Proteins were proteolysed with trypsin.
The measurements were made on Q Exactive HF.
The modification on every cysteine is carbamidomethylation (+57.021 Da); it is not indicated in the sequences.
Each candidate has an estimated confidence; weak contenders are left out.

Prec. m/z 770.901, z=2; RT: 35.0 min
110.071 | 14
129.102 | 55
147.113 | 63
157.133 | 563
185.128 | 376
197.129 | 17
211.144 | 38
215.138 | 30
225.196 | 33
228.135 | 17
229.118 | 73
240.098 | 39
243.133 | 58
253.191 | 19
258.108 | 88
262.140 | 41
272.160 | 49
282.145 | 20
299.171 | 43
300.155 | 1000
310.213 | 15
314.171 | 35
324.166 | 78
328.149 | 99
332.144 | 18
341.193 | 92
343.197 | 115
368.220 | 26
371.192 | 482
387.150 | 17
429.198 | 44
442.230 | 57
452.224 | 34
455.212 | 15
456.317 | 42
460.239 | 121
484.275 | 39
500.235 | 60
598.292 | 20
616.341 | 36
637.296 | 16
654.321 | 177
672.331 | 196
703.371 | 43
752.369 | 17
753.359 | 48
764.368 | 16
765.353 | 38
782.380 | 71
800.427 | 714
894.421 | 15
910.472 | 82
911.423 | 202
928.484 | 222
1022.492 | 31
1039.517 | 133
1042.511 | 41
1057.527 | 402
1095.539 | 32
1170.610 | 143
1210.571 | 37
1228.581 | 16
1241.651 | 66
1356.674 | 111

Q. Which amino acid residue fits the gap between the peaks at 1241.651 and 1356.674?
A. The separation is 115.023, consistent with aspartate (D) at residue mass 115.027.

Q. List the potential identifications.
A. IADETTPLNSKHSK
Posterior probability: 98%

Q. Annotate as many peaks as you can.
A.
immonium H: 110.071
y1-H2O: 129.102
y1: 147.113
a2: 157.133
b2: 185.128
a3: 272.160
b3-H2O: 282.145
b3: 300.155
int ETT: 332.144
b4: 429.198
b10: 1042.511
b11: 1170.610
y11: 1241.651
y12: 1356.674

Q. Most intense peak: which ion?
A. The peak at m/z 300.155 is the ion b3, which here means the first 3 residues (IAD), charge 1+.

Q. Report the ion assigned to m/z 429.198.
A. m/z 429.198 represents b4, namely the first 4 residues (IADE), charge 1+.

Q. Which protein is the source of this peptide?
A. Iron transporter SMF3 (SMF3, Q12078), residues 420 to 433.

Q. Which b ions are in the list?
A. b2, b3, b4, b10 and b11.